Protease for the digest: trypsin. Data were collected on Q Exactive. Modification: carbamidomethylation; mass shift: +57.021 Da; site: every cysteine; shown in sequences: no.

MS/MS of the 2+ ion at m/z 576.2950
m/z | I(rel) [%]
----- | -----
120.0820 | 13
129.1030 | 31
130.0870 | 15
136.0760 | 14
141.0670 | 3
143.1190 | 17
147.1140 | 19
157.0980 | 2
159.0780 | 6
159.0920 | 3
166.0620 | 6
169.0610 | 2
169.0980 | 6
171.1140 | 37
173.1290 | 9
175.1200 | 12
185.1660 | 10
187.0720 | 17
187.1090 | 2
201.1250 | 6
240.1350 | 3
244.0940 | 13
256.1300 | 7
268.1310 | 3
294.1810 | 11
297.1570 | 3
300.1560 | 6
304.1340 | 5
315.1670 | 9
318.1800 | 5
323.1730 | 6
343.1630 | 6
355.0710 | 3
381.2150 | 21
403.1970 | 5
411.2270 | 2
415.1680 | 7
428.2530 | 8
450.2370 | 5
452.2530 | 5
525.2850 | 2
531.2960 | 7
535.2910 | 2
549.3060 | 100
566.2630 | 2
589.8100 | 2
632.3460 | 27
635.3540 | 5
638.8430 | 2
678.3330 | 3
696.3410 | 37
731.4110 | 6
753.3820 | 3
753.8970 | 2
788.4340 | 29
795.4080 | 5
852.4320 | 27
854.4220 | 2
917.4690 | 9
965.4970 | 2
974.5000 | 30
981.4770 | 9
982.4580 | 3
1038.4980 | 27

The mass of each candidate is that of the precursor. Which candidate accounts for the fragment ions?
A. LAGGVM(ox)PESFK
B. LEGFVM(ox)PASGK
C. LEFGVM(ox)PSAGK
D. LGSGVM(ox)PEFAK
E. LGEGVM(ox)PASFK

Answer: E (LGEGVM(ox)PASFK). b and y ions that find a matching peak: 4 for A, 4 for B, 2 for C, 5 for D and 12 for E.

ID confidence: 99%
Peaks accounted for:
120.08 → imm(F)
129.10 → y1-H2O
130.09 → y1-NH3
141.07 → int(AS-H2O)
143.12 → a2
147.11 → y1
157.10 → int(GV)
159.08 → int(AS)
169.06 → int(GE-H2O)
169.10 → int(PA)
171.11 → b2
187.07 → int(GE)
244.09 → int(GEG)
256.13 → int(PAS)
294.18 → y2
300.16 → b3
304.13 → int(GVM(ox))
343.16 → int(GEGV)
381.22 → y3
403.20 → int(PASF)
452.25 → y4
531.30 → y5-H2O
549.31 → y5
632.35 → y6-CH4SO
678.33 → y6-H2O
696.34 → y6
731.41 → y7-CH4SO
788.43 → y8-CH4SO
795.41 → y7
852.43 → y8
974.50 → y10-CH4SO
981.48 → y9
1038.50 → y10